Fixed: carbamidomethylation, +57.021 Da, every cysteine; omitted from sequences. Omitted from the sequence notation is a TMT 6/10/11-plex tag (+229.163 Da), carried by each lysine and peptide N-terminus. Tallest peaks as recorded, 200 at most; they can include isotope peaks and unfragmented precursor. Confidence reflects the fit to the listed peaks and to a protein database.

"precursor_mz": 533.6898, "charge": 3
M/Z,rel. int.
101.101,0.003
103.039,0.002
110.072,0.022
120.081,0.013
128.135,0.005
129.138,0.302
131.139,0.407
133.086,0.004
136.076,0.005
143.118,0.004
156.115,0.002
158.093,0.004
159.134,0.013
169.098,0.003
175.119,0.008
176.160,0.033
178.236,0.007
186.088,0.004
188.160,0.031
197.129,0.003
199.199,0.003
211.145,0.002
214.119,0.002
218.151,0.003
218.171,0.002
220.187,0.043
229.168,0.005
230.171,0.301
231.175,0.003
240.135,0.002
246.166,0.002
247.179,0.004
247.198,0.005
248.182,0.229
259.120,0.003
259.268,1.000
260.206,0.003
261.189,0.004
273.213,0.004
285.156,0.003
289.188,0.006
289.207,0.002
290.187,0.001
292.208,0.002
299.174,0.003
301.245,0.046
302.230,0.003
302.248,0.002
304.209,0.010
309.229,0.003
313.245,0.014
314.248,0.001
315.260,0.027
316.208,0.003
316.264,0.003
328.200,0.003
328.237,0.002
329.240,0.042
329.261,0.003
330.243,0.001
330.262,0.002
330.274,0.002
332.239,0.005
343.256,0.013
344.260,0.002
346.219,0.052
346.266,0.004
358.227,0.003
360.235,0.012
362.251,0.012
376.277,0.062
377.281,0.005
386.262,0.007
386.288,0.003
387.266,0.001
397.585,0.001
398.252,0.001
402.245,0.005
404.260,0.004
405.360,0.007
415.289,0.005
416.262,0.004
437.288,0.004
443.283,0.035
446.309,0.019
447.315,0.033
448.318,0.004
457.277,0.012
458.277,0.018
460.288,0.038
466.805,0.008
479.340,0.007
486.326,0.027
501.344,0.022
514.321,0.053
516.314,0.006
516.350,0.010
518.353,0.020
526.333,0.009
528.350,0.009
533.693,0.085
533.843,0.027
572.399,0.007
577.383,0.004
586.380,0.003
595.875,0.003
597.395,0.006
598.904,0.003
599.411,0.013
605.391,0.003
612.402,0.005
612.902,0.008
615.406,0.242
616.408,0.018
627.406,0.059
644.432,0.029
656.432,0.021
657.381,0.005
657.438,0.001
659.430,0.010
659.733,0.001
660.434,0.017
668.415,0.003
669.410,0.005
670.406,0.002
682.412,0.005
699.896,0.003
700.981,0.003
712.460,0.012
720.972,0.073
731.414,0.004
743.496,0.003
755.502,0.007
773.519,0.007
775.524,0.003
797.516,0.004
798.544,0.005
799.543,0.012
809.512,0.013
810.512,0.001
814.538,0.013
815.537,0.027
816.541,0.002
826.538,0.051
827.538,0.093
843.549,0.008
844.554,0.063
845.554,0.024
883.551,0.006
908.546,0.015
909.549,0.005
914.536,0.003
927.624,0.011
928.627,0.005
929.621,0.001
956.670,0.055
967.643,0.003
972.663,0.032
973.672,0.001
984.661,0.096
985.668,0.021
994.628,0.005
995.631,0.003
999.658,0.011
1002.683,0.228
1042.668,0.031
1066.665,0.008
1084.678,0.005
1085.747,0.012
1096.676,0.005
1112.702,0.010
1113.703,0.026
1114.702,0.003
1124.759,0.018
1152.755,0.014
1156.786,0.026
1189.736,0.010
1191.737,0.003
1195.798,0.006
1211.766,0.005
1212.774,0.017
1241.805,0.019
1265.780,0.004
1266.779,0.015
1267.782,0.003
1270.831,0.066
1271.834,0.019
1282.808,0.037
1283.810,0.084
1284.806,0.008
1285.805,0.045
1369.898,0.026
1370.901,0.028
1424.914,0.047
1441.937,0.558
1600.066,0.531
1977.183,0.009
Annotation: 131.14 reporter ion, 129.14 reporter ion, 230.17 tag ion, 615.41 y4+, 984.66 b5+, 533.69 p+++, 1270.83 y8+, 376.28 y1+, 627.41 b4+, 956.67 a5+, 514.32 b3+, 301.25 a1+, 329.24 b1+, 443.28 b2+, 447.32 y2+, 972.66 y5+, 486.33 a3+, 1156.79 y7+, 985.67 b5+ 13C, 518.35 y3+, 1271.83 y8+ 13C, 616.41 y4+ 13C, 1124.76 a7+, 1152.76 b7+, 599.41 a4+, 1085.75 y6+, 597.40 y4-H2O+, 377.28 y1+ 13C, 415.29 a2+, 612.40 b8++, 128.14 reporter ion, 448.32 y2+ 13C, 231.18 tag ion 13C, 967.64 b5-NH3+, 302.25 a1+ 13C, 973.67 y5+ 13C, 330.24 b1+ 13C
Peptide call: VNALKPAAK
Est. probability: 0.99
Chemical formula: C65[13C]12H134N15[15N]3O17
Calculated mass: 1598.0488 Da
Error: -0.8 ppm
Explained intensity: 33%
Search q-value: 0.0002
Source protein: Protein DltD (dltD, P39578)
Position in protein: 198-206
Taxon: Bacillus subtilis
Observed mass: 1598.048 Da

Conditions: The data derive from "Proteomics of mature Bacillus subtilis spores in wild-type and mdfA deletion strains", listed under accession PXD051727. The sample material stems from Bacillus subtilis PY79. The digest was prepared with trypsin. Recorded on Orbitrap Fusion.